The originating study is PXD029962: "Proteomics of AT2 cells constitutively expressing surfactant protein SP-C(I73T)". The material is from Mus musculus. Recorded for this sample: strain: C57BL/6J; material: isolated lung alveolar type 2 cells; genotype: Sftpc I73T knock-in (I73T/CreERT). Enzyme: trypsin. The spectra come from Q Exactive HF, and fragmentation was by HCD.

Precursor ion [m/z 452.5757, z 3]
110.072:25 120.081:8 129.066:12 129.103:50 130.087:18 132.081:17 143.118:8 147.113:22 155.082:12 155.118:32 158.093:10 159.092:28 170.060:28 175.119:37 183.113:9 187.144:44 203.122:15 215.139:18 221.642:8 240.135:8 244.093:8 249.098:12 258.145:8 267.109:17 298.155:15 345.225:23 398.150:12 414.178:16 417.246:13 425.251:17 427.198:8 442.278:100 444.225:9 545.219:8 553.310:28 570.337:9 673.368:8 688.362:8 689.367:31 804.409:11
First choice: WKEVQDQPGLR
Match confidence: secure, 99%
PTMs: none
Calculated monoisotopic mass: 1354.6993 Da
Error: +4.4 ppm
Explained intensity: 38%
Bonds covered: 6 of 10
Organism: Mus musculus
Measured neutral mass: 1354.705 Da
Residues the ladder does not order: W1-K2, V4-D6, G9-L10
Explained peaks: y(1) at 175.119, y(3) at 345.225, y(4) at 442.278, y(4)++ at 221.642, y(5) at 570.337, b(2)++ at 158.093, b(3) at 444.225, y(4)-NH3 at 425.251, y(5)-NH3 at 553.310, b(2)-NH3 at 298.155, b(3)-NH3 at 427.198, imm W at 159.092